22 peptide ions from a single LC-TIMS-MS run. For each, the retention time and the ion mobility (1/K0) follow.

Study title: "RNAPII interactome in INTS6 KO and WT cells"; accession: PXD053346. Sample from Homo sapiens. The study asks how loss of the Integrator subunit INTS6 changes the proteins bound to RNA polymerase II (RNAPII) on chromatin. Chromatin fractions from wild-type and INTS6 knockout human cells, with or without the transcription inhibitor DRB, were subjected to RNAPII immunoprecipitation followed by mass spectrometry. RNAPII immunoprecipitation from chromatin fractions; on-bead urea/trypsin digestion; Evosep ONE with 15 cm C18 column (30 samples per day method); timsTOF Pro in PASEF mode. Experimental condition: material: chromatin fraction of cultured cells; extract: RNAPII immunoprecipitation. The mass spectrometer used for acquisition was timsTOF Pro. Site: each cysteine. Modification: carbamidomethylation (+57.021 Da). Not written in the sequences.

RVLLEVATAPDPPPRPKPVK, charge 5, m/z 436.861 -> 1/K0 0.808, RT 17.9 min
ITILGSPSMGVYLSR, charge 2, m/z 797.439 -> 1/K0 1.051, RT 35.1 min
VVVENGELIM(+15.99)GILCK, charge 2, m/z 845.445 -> 1/K0 1.063, RT 33.5 min
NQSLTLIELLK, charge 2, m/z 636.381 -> 1/K0 0.929, RT 39.5 min
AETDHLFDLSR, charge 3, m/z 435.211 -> 1/K0 0.757, RT 23.6 min
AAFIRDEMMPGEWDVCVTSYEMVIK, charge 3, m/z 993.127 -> 1/K0 1.003, RT 40.8 min
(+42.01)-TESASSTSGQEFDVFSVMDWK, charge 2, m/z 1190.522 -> 1/K0 1.262, RT 42.9 min
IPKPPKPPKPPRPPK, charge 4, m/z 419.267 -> 1/K0 0.759, RT 11.8 min
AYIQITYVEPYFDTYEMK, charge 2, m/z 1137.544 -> 1/K0 1.245, RT 40.3 min
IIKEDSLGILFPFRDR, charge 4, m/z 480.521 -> 1/K0 0.816, RT 34.1 min
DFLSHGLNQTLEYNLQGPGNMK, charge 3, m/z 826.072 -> 1/K0 0.943, RT 33.2 min
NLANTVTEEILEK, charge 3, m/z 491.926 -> 1/K0 0.765, RT 33.3 min
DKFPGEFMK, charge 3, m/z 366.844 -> 1/K0 0.709, RT 20.9 min
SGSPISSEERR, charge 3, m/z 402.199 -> 1/K0 0.728, RT 7.2 min
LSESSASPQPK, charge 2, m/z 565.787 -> 1/K0 0.825, RT 7.8 min
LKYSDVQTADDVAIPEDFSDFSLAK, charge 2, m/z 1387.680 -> 1/K0 1.317, RT 37.8 min
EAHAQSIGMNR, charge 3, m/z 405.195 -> 1/K0 0.720, RT 8.3 min
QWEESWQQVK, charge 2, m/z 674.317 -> 1/K0 0.964, RT 22.1 min
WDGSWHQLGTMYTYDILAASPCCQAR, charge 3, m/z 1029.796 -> 1/K0 1.030, RT 38.9 min
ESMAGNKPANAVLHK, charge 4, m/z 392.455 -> 1/K0 0.725, RT 9.9 min
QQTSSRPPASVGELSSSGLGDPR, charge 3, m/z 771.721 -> 1/K0 0.903, RT 19.4 min
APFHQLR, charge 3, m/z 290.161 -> 1/K0 0.649, RT 10.2 min